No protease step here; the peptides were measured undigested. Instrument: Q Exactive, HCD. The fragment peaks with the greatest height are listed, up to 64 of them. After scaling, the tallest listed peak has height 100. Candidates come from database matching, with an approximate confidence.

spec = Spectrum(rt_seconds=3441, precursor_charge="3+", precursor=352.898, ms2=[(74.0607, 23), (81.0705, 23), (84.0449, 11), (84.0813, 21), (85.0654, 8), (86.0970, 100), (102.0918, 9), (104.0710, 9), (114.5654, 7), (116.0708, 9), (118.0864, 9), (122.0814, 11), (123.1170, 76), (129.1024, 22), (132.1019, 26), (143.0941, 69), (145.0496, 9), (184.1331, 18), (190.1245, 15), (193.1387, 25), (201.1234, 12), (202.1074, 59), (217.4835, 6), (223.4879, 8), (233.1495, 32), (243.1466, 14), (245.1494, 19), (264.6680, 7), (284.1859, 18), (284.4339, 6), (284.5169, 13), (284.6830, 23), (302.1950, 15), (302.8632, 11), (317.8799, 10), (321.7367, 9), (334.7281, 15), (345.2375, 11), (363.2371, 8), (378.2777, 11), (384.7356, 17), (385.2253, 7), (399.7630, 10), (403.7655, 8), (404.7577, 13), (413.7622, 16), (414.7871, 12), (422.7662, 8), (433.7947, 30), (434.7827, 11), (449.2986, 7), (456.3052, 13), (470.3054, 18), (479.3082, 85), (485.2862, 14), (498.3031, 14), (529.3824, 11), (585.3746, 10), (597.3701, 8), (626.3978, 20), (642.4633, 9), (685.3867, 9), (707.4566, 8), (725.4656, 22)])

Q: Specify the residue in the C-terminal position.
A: The residue is leucine or isoleucine (L/I).

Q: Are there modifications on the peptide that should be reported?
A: Negative.

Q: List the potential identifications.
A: VERLVKVTL (prob. 0.99)

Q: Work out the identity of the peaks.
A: 132.1019: y1+ | 233.1495: y2+ | 414.7871: y7++ | 479.3082: y8++ | 498.3031: b4+ | 597.3701: b5+ | 725.4656: b6+ | 363.2371: b6++ | 470.3054: y8-H2O++ | 707.4566: b6-H2O+ | 403.7655: b7-H2O++ | 201.1234: a2+ | 74.0607: Imm-T | 84.0449: Imm-E-H2O | 84.0813: Imm-K-NH3 | 86.0970: Imm-L/I

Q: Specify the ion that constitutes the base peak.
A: m/z 86.0970 is due to Imm-L/I, that is, the immonium ion of leucine or isoleucine.

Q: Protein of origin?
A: Exportin-6 (XPO6, Q96QU8), residues 587 to 595.

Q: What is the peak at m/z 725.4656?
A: m/z 725.4656 = b6+; the first 6 residues (VERLVK), charge 1+.